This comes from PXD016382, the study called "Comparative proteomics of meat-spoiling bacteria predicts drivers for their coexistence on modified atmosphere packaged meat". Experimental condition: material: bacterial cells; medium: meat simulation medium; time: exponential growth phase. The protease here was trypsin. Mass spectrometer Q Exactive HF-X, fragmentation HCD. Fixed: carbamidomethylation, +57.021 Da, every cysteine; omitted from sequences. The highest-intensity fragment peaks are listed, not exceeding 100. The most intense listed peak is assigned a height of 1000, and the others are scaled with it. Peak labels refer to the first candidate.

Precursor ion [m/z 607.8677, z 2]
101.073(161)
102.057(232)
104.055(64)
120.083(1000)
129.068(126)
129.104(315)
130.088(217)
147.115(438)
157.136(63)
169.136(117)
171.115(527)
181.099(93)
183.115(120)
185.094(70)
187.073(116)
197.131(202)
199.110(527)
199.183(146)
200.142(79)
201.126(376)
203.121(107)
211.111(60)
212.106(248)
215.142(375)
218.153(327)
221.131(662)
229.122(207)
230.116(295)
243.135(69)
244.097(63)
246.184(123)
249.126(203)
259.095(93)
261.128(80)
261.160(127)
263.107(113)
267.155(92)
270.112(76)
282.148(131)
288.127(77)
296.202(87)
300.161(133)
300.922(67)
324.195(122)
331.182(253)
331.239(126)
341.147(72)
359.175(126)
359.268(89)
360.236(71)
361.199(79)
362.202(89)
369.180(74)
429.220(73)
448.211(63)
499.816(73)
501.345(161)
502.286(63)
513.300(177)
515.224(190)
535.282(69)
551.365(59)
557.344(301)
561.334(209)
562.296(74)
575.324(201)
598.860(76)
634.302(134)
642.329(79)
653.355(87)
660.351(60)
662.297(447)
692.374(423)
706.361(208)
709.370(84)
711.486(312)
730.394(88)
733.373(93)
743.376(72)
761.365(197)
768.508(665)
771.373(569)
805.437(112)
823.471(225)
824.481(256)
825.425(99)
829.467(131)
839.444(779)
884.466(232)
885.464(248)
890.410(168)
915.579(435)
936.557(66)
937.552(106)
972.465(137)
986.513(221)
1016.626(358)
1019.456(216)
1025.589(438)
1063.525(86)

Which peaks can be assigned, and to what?
147.115: y1+ +K, 218.153: y2+ +A, 331.239: y3+ +I, 501.345: y5+ +GL, 711.486: y7+ +PI, 768.508: y8+ +G, 915.579: y9+ +F, 1016.626: y10+ +T, 557.344: y11++ +P, 199.110: b2+ +TP, 300.161: b3+ +T, 129.104: y1-H2O+, 130.088: y1-NH3+, 200.142: y2-H2O+, 201.126: y2-NH3+, 499.816: y10-H2O++, 181.099: b2-H2O+, 282.148: b3-H2O+, 429.220: b4-H2O+, 171.115: a2+, 598.860: parent-H2O++, 120.083: imm. F

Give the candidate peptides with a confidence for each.
TPTFGPIGLIAK - very high
Another precursor seems to contribute: REDNFVEEVMSQVNK, 3+, precursor 608.63. Ions: 261.160: y2+, 515.224: b4+, 575.324: y5+, 662.297: b5+, 706.361: y6+, 761.365: b6+, 805.437: y7+, 890.410: b7+, 1019.456: b8+, 1063.525: y9+